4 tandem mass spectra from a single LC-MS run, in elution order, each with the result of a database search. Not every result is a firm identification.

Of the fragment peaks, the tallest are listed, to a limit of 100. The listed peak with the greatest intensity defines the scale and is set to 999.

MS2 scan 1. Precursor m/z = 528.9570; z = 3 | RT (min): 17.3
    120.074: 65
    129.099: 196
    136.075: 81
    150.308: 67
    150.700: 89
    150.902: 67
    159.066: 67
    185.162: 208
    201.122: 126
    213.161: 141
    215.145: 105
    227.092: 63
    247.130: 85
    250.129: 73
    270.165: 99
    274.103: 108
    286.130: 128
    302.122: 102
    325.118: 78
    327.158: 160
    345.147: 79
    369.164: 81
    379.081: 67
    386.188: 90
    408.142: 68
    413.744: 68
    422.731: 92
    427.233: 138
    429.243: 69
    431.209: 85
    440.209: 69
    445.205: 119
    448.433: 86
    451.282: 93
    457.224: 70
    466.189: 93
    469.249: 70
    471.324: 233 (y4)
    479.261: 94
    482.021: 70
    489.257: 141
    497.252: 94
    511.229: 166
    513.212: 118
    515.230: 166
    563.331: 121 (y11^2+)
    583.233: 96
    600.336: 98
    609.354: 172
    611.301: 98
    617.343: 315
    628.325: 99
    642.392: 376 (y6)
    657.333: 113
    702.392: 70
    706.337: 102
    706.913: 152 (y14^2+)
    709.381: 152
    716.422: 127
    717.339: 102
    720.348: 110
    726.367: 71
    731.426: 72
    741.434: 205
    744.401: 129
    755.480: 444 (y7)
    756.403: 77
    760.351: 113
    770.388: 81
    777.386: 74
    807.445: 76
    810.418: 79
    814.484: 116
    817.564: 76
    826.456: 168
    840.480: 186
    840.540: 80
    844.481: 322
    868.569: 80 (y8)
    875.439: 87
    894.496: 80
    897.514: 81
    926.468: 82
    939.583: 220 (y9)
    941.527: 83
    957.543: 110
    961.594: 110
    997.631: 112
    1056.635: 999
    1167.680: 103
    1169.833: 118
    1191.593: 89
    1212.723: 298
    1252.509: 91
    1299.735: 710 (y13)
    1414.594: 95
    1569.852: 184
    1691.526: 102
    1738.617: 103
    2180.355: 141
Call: GDLSSADAILGNPKVK
How sure: confident, 98%
Chemical formula: C68H117N19O24; Precursor error: -1.7 ppm; Backbone bonds with an ion: 8 of 15; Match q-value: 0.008; From protein: Hemoglobin fetal subunit beta (P02081); Protein positions: 45-60; Stretches of unproven order: G1-D2, A6-D7, G11-N12, P13-K16

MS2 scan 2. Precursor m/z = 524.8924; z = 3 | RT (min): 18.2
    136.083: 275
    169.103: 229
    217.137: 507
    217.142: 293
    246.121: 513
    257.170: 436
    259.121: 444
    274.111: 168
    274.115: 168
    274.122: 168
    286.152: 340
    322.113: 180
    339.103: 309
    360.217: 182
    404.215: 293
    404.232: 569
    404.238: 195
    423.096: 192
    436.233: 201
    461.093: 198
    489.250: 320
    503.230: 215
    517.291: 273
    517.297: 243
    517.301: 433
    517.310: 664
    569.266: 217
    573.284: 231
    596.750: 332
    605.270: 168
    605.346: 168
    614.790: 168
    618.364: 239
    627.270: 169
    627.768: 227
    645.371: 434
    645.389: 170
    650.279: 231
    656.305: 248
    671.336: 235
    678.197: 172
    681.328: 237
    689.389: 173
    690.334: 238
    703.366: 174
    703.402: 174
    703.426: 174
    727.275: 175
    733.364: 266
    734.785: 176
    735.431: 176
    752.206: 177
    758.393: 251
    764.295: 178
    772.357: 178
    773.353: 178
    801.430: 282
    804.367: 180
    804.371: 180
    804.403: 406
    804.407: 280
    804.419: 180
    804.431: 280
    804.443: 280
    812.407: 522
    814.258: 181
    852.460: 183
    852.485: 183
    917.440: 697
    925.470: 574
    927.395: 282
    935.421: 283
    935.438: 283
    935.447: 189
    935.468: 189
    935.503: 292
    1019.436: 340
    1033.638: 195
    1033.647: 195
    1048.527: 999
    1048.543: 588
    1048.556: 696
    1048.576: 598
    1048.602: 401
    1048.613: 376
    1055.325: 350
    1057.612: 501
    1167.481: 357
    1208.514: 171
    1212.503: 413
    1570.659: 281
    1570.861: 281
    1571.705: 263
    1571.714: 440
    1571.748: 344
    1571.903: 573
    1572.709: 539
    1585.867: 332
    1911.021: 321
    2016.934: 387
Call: none found

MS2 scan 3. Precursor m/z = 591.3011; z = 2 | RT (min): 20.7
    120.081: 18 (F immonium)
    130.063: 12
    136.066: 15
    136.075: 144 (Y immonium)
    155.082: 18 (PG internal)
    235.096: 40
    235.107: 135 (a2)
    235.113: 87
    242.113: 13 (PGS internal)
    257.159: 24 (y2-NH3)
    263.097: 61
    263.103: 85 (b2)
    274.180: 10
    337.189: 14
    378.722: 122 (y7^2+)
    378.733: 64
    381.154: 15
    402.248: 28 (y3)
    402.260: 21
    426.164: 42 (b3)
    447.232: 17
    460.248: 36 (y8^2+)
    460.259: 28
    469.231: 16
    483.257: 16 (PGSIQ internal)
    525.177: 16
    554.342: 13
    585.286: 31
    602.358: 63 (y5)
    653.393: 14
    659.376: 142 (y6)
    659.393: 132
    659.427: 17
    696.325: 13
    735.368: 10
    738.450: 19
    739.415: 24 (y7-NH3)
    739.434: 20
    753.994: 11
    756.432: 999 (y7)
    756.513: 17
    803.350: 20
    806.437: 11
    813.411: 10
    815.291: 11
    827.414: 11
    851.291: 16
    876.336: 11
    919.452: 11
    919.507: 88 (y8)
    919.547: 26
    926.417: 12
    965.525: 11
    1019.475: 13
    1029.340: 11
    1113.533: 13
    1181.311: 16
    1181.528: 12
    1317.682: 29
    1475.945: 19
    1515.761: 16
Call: DFYPGSIQVR
How sure: fairly confident, 95%
Chemical formula: C54H80N14O16; Precursor error: -0.0 ppm; Backbone bonds with an ion: 5 of 9; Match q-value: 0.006; From protein: HLA class II histocompatibility antigen, DP beta 1 chain (HLA-DPB1, P04440); Protein positions: 148-157; Stretches of unproven order: D1-F2, S6-I7, Q8-R10

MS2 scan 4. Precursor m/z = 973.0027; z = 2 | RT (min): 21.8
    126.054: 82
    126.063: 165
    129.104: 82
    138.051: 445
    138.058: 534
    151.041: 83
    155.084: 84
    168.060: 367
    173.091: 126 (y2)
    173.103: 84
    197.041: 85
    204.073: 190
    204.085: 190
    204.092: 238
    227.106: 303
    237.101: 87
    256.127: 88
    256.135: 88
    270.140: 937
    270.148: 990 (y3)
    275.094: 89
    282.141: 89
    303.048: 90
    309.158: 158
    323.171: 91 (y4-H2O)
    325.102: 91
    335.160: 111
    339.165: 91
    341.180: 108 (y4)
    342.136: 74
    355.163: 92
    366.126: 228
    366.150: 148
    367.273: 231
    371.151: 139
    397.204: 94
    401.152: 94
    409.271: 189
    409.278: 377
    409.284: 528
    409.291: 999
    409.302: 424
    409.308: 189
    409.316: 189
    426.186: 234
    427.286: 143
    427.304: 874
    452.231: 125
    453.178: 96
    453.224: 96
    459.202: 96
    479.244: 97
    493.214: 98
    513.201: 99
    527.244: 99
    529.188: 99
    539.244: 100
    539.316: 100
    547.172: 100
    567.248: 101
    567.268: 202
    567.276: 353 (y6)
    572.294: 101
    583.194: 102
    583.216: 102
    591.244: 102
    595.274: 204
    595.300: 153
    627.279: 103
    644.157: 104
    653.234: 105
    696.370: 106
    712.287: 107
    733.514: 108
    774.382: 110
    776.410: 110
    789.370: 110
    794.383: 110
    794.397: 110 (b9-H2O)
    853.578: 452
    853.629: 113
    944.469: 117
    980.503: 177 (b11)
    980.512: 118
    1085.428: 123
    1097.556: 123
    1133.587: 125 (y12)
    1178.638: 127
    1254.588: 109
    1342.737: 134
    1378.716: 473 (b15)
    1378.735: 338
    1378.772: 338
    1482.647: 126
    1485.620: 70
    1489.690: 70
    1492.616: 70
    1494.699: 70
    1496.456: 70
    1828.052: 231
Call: APLPSASTSPAPTTVPEAPGP
How sure: fairly confident, 90%
Chemical formula: C86H137N21O30; Precursor error: +3.5 ppm; Backbone bonds with an ion: 6 of 20; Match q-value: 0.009; From protein: Low-density lipoprotein receptor-related protein 10 (LRP10, Q7Z4F1); Protein positions: 620-640; Stretches of unproven order: A1-S9, P10-A11, P12-V15, P16-E17, G20-P21

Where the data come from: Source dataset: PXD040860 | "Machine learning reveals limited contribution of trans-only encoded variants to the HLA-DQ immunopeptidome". Sample origin: Homo sapiens. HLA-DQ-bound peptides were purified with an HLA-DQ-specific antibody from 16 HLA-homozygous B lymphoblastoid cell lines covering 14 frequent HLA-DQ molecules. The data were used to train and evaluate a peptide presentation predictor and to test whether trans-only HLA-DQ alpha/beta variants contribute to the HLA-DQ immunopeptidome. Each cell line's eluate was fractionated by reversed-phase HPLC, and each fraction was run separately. Protease digestion: not performed. Acquisition was done on TripleTOF 5600.